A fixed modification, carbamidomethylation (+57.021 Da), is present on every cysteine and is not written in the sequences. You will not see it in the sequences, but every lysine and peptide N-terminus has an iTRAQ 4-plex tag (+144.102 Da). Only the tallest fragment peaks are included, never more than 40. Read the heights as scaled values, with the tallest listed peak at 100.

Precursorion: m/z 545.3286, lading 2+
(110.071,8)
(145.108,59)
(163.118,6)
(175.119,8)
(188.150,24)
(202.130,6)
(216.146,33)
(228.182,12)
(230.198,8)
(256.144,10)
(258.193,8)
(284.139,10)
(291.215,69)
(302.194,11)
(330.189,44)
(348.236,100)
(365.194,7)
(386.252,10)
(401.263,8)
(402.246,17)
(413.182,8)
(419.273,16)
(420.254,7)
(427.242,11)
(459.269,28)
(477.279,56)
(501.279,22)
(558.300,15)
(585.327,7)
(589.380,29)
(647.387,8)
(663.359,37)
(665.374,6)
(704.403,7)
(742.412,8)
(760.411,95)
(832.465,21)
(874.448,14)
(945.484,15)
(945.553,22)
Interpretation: LGADGIQK 99%
Elemental formula: C42[13C]6H84N12[15N]2O14
Theoretical neutral mass: 1088.6433 Da
Precursor error: -0.6 ppm
Backbone bonds with an ion: 6 of 7
Protein: Fibrous sheath-interacting protein 2 (Fsip2, A2ARZ3)
Precursor neutral mass: 1088.643 Da
Order not fixed by the main ion series: G2-A3
Peak annotations:
| m/z | ion |
|---|---|
| 291.215 | y1 |
| 419.273 | y2 |
| 589.380 | y4 |
| 704.403 | y5 |
| 832.465 | y7 |
| 258.193 | b1 |
| 386.252 | b3 |
| 501.279 | b4 |
| 558.300 | b5 |
| 401.263 | y2-H2O |
| 402.246 | y2-NH3 |
| 230.198 | a1 |
| 145.108 | tag ion |

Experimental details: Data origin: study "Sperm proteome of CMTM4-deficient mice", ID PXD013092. Sample: Mus musculus. Sample details: material: sperm; itraq mix: Cmtm4 knockout and wild type. Digestion was done with trypsin. The data come from Q Exactive.